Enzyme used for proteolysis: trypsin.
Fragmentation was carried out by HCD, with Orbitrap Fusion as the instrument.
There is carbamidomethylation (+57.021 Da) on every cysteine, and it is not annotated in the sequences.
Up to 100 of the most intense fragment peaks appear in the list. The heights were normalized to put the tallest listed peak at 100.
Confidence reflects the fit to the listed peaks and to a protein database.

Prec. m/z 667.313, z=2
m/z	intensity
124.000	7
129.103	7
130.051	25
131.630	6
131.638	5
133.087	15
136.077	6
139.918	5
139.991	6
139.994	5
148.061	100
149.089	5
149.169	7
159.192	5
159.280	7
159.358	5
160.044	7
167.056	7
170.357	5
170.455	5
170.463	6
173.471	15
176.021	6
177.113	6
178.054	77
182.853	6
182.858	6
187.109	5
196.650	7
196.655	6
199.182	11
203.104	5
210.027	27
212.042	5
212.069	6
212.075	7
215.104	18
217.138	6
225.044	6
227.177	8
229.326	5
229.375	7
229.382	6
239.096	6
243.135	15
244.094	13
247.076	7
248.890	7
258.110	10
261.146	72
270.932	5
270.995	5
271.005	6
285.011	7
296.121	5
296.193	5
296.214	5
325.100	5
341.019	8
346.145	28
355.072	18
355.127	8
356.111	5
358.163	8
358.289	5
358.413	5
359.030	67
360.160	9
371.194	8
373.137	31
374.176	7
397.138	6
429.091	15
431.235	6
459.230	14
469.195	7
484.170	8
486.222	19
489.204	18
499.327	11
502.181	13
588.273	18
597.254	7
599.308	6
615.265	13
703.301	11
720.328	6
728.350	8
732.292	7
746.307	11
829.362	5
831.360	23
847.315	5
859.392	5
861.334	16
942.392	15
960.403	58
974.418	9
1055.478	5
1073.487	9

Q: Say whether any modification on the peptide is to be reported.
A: The answer is no.

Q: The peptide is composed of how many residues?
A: Residues: 11.

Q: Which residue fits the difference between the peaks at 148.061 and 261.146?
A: A difference of 113.085 is observed; it matches leucine or isoleucine (L/I), residue mass 113.084.

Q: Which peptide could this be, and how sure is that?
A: VDMLEDQELLE
ID confidence: 0.99

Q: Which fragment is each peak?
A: 130.051 y1-H2O | 148.061 y1 | 187.109 a2 | 215.104 b2 | 243.135 y2-H2O | 261.146 y2 | 346.145 b3 | 355.127 internal EDQ-H2O | 358.163 internal LED | 360.160 internal DML | 371.194 internal QEL | 373.137 internal EDQ | 374.176 internal MLE | 431.235 a4 | 459.230 b4 | 486.222 internal LEDQ | 489.204 internal DMLE | 502.181 internal EDQE | 588.273 b5 | 703.301 b6 | 728.350 y6-H2O | 831.360 b7 | 942.392 b8-H2O | 960.403 b8 | 1055.478 b9-H2O | 1073.487 b9

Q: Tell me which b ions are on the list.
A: b2, b3, b4, b5, b6, b7, b8 and b9.

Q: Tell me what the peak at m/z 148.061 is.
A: What appears at m/z 148.061 is y1, namely the last residue (E), charge 1+.